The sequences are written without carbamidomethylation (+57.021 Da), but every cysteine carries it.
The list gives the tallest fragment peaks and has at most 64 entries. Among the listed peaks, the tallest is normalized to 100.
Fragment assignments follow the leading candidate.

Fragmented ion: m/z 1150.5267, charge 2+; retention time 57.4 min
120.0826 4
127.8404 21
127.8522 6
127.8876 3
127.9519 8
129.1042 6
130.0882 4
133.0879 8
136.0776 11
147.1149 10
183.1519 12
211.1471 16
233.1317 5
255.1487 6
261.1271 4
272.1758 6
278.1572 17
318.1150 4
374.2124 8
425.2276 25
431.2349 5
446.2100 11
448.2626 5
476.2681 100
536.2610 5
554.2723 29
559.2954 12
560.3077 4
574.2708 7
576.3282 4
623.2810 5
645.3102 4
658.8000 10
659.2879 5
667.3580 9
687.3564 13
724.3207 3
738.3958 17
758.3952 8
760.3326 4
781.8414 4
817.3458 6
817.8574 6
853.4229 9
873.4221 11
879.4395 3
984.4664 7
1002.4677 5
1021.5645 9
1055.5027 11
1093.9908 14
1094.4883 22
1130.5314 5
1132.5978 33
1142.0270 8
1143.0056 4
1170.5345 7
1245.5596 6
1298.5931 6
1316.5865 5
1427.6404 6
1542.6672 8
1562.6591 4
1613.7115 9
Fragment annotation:
m/z 147.11: y1 +K
m/z 278.16: y2 +M
m/z 425.23: y3 +F
m/z 554.27: y4 +E
m/z 667.36: y5 +I
m/z 738.40: y6 +A
m/z 853.42: y7 +D
m/z 984.47: y8 +M
m/z 1055.50: y9 +A
m/z 1170.53: y10 +D
m/z 1298.59: y11 +Q
m/z 1427.64: y12 +E
m/z 1542.67: y13 +D
m/z 1613.71: y14 +A
m/z 1093.99: y19++
m/z 211.15: b2 +LP
m/z 374.21: b3 +Y
m/z 431.23: b4 +G
m/z 559.30: b5 +Q
m/z 687.36: b6 +Q
m/z 758.40: b7 +A
m/z 873.42: b8 +D
m/z 1002.47: b9 +E
m/z 1130.53: b10 +Q
m/z 1245.56: b11 +D
m/z 1316.59: b12 +A
m/z 1562.66: b14 +MD
m/z 129.10: y1-H2O
m/z 130.09: y1-NH3
m/z 261.13: y2-NH3
m/z 536.26: y4-H2O
m/z 183.15: a2
m/z 1142.03: prec-NH3++
m/z 318.12: int. DAM
m/z 446.21: int. PYGQ
m/z 574.27: int. PYGQQ
m/z 645.31: int. PYGQQA
m/z 120.08: imm. F
m/z 136.08: imm. Y
m/z 1094.49: y19++ isotope
Best hit: LPYGQQADEQDAMDAIEFMK
Conf.: almost certain
Modifications: none
Theoretical neutral mass: 2299.0137 Da
Mass error: +10.9 ppm
Intensity explained: 59%
Cleavages seen: 19 of 19
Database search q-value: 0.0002
Protein: NH(3)-dependent NAD(+) synthetase (nadE, A0A7Z8D0T2)
Residues: 84-103
Neutral mass: 2299.039 Da

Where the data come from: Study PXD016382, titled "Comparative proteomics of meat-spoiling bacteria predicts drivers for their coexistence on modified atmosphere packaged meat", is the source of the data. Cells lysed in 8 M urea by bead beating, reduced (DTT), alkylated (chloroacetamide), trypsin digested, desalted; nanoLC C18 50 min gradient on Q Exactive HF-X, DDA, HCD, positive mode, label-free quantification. The sample was digested using trypsin. The fragmentation method was HCD, and the measurements were made on Q Exactive HF-X.